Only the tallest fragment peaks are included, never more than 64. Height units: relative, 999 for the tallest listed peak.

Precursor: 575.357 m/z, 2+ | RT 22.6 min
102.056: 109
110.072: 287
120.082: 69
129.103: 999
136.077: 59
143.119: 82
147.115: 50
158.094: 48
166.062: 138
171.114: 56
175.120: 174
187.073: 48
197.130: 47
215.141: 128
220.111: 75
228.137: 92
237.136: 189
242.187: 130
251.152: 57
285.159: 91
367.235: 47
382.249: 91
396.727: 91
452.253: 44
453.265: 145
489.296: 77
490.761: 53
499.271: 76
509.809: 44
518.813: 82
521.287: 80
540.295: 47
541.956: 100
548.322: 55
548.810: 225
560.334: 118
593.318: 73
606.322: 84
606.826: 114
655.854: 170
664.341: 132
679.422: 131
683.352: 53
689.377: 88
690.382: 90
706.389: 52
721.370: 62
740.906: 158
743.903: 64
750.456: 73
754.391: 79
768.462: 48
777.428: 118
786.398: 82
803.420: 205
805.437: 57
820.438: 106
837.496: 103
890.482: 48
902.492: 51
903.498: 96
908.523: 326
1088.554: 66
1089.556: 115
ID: LKASAPSLHIL - 0.99
Formula: C53H92N14O14; Calculated mass: 1148.6917 Da; Intensity explained: 21%; Bonds covered: 8 of 10; Measured neutral mass: 1148.699 Da; Specificity: one end was not made by the enzyme; Order taken from the database: P6-L8
Interpreted peaks: 110.072 Imm-H, 242.187 b2, 382.249 y3, 453.265 b9++, 509.809 b10++, 518.813 y10++, 548.322 int(PSLHI), 679.422 y6, 750.456 y7, 768.462 b8, 837.496 y8, 908.523 y9

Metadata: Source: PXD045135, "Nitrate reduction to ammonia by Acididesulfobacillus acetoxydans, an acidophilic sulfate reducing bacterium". Organism: Acididesulfobacillus acetoxydans. The sample: strain: DSM 29876; material: cells; medium: anoxic basal medium with glycerol and yeast extract; time: mid-exponential phase; treatment: nitrate as electron acceptor (20 mM nitrate). The protease here was trypsin. These are HCD spectra acquired on Orbitrap Exploris 480.